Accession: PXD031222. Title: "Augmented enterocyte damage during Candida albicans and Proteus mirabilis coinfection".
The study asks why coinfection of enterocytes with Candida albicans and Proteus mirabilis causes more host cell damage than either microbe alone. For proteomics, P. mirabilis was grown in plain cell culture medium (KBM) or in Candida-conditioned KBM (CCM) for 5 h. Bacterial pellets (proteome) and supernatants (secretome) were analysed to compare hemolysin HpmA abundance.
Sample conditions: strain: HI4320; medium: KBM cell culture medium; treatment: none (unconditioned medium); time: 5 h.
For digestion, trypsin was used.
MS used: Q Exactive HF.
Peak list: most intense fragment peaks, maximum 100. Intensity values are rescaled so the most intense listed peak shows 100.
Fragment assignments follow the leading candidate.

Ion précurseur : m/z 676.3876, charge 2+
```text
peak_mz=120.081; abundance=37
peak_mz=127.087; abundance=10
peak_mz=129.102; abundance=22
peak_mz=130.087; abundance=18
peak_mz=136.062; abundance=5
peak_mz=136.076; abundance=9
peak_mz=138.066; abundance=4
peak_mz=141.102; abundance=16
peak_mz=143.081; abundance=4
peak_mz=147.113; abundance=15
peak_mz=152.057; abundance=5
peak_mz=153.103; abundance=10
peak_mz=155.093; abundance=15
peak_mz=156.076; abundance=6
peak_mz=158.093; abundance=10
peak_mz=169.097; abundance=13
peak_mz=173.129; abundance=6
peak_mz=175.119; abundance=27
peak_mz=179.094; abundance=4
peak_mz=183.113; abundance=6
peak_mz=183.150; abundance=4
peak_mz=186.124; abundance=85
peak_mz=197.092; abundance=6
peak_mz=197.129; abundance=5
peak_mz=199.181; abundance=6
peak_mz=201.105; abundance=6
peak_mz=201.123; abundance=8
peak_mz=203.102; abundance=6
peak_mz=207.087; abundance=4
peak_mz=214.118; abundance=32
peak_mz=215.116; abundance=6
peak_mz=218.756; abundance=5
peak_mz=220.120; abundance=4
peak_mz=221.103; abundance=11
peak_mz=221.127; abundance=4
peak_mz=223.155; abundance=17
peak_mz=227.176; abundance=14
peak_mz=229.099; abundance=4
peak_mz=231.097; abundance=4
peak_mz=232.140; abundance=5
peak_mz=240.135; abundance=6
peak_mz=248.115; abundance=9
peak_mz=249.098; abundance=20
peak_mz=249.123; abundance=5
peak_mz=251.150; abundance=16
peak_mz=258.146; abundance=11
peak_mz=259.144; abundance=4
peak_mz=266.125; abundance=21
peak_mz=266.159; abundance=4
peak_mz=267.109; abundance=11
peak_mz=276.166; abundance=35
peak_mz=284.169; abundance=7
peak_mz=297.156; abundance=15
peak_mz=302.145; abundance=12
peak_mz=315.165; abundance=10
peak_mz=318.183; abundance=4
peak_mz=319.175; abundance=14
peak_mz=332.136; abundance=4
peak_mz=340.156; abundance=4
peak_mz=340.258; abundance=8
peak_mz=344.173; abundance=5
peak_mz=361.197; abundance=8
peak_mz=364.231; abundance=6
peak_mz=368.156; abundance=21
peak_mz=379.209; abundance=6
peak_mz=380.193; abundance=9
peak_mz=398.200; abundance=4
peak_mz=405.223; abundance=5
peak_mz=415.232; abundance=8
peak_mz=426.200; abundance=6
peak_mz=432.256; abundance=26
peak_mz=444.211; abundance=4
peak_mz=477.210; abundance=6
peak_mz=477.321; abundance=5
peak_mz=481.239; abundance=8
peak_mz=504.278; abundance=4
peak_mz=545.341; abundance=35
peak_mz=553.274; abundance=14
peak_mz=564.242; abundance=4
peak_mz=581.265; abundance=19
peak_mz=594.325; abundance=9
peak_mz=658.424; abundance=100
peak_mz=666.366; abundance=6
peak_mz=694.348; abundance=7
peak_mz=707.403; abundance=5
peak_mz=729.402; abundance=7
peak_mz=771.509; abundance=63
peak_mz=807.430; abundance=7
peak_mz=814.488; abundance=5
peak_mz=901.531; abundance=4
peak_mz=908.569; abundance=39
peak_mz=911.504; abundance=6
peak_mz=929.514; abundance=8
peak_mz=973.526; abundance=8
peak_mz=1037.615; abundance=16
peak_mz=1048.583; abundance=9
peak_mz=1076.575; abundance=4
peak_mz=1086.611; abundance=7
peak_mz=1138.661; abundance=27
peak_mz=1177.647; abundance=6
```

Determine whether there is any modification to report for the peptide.
No, none.

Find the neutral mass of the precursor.
M = (m/z − 1.00728) × 2 = 1350.761 Da.

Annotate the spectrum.
175.119  y1 +R
232.140  y2 +G
319.175  y3 +S
432.256  y4 +I
545.341  y5 +I
658.424  y6 +L
771.509  y7 +I
908.569  y8 +H
1037.615  y9 +E
1138.661  y10 +T
214.118  b2 +NV
315.165  b3 +T
444.211  b4 +E
581.265  b5 +H
694.348  b6 +I
807.430  b7 +L
1177.647  b11
158.093  y1-NH3
215.116  y2-NH3
302.145  y3-NH3
415.232  y4-NH3
197.092  b2-NH3
297.156  b3-H2O
426.200  b4-H2O
564.242  b5-NH3
186.124  a2
553.274  a5
173.129  int(VT-CO)
183.113  int(VT-H2O)
199.181  int(IL-CO)
201.123  int(VT)
203.102  int(TE-CO)
223.155  int(HI-CO)
227.176  int(IL)
231.097  int(TE)
240.135  int(ISG-H2O)
249.098  int(EH-H2O)
251.150  int(HI)
258.146  int(ISG)
267.109  int(EH)
340.258  int(ILI)
368.156  int(TEH)
380.193  int(EHI)
477.321  int(HILI)
481.239  int(TEHI)

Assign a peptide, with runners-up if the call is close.
#1 NVTEHILIISGR - 99%
Likely also present: HQIVAIADIDTR [z=2] - b2 266.125, y2 276.166, b3 379.209, y4 504.278, y9 973.526, b10 1076.575, y10 1086.611